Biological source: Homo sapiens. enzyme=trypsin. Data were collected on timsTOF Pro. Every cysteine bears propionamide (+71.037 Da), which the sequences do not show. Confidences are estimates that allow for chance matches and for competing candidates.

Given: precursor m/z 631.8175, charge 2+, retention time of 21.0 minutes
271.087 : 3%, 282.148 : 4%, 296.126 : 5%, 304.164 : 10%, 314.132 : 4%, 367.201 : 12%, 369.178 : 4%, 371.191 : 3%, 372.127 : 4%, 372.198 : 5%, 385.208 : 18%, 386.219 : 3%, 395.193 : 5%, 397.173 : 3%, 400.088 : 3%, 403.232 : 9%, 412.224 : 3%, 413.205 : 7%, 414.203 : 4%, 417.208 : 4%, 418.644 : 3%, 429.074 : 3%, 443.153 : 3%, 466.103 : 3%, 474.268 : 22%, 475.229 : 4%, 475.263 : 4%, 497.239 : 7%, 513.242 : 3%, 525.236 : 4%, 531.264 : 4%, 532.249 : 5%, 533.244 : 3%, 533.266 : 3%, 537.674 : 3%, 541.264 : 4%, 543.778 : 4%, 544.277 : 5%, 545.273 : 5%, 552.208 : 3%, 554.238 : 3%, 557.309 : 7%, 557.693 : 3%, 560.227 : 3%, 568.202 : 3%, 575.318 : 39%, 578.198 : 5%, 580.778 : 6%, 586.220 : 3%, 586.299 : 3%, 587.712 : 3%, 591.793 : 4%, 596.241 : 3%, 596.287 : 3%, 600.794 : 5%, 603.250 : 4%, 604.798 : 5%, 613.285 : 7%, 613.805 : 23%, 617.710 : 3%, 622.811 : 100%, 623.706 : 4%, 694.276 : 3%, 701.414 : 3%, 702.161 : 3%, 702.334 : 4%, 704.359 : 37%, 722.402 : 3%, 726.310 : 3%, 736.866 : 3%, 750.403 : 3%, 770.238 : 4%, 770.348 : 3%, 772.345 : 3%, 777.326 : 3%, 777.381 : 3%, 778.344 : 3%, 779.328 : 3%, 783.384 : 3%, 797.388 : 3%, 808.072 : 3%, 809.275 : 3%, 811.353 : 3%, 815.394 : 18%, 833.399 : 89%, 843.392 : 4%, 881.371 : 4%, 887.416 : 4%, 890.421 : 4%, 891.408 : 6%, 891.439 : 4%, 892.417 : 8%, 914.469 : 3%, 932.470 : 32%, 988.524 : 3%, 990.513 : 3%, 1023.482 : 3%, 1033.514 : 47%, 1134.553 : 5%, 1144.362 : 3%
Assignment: QTTVEETAVER
Match probability: 99%
Modified residues: none; Monoisotopic mass: 1261.6150 Da; Explained intensity: 56%; Protein match: Ankyrin-3 (ANK3, Q12955); Position in protein: 3220-3230
Fragment assignments: 304.164 y2, 403.232 y3, 474.268 y4, 575.318 y5, 704.359 y6, 833.399 y7, 417.208 y7(2+), 932.470 y8, 1033.514 y9, 1134.553 y10, 557.309 y5-H2O, 815.394 y7-H2O, 914.469 y8-H2O, 314.132 b3-NH3, 412.224 b4-H2O, 413.205 b4-NH3, 541.264 b5-H2O, 772.345 b7-NH3, 622.811 precursor-H2O(2+)